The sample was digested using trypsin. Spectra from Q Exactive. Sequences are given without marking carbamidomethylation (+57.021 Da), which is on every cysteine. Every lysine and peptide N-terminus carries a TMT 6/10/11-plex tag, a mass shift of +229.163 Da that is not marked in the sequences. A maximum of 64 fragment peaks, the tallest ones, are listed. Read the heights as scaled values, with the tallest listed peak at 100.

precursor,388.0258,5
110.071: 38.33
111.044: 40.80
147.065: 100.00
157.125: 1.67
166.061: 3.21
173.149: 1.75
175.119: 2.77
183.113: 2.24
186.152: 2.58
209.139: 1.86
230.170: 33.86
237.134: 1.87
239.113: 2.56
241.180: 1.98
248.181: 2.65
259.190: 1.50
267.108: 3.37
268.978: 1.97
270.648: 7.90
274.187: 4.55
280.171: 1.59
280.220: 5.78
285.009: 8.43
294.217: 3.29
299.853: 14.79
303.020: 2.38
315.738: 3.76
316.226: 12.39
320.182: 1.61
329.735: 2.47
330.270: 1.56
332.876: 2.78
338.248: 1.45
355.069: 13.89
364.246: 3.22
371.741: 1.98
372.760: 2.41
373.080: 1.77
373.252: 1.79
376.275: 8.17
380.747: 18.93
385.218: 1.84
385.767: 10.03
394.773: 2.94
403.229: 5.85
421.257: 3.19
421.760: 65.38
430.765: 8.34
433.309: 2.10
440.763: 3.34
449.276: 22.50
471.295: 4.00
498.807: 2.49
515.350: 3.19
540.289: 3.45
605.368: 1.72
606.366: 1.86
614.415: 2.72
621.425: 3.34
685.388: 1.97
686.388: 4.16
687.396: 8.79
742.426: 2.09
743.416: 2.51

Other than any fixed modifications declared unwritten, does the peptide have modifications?
Yes, namely phosphorylation on S3.

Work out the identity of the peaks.
- 110.071: H immonium
- 230.170: whole tag
- 294.217: b1^2
- 299.853: y5^3
- 316.226: y3^2
- 329.735: b2^2
- 332.876: y6^3
- 364.246: b3-H3PO4^2
- 371.741: y4-H2O^2
- 376.275: y1
- 380.747: y4^2
- 385.218: EVR internal
- 421.760: b4-H3PO4^2
- 440.763: y5-NH3^2
- 449.276: y5^2
- 471.295: b5-H3PO4^2
- 498.807: y6^2
- 515.350: y2-NH3
- 614.415: y3-NH3

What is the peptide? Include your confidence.
KAS[+79.9663]DVHEVRK
Match confidence: very strong

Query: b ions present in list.
b1 and b2.